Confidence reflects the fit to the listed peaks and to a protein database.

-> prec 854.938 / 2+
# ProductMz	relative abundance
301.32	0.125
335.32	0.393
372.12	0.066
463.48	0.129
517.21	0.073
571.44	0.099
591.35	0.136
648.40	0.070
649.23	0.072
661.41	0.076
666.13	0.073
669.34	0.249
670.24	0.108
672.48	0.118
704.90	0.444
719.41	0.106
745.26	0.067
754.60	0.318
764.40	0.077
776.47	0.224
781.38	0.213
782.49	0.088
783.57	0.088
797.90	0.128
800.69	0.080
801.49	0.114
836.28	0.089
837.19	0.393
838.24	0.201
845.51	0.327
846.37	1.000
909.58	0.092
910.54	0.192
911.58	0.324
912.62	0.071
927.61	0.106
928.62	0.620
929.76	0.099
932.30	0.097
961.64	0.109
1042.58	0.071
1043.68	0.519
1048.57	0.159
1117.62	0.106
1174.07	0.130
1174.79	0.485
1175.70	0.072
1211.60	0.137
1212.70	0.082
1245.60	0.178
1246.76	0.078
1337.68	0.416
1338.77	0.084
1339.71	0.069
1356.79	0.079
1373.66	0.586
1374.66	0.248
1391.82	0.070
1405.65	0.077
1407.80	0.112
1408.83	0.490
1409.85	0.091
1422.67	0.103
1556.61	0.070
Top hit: NSVAYMDQQTGNLK(+6.02)K(+6.02) (prob. 99%)
PTMs: a heavy SILAC label on K14 and a heavy SILAC label on K15
Theoretical neutral mass: 1707.8653 Da
Matched intensity: 59%
Protein match: Collagen alpha-1(I) chain (Col1a1, P11087)
Location: 1361-1375
Organism: Mus musculus
Residues whose order the peaks leave open: G11-L13
Labelled peaks: 301.32 = b3 | 372.12 = b4 | 517.21 = b5-H2O | 571.44 = y5 | 648.40 = b6-H2O | 649.23 = b6-NH3 | 669.34 = y11++ | 672.48 = y6 | 704.90 = y12++ | 754.60 = y13++ | 764.40 = b7-NH3 | 781.38 = b7 | 782.49 = b7 isotope | 797.90 = y14++ | 800.69 = y7 | 846.37 = p-H2O++ | 909.58 = b8 | 910.54 = y8-H2O | 911.58 = y8-NH3 | 912.62 = y8-NH3 isotope | 928.62 = y8 | 929.76 = y8 isotope | 1043.68 = y9 | 1174.79 = y10 | 1175.70 = y10 isotope | 1337.68 = y11 | 1338.77 = y11 isotope | 1391.82 = y12-NH3 | 1405.65 = b13-NH3 | 1408.83 = y12 | 1409.85 = y12 isotope | 1422.67 = b13

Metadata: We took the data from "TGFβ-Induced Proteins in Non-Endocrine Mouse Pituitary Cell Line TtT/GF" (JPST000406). Biological source: Mus musculus. The proteins underwent trypsin digestion. Acquired on LTQ Orbitrap. Fragments were measured at unit resolution, so match them within 0.5 m/z.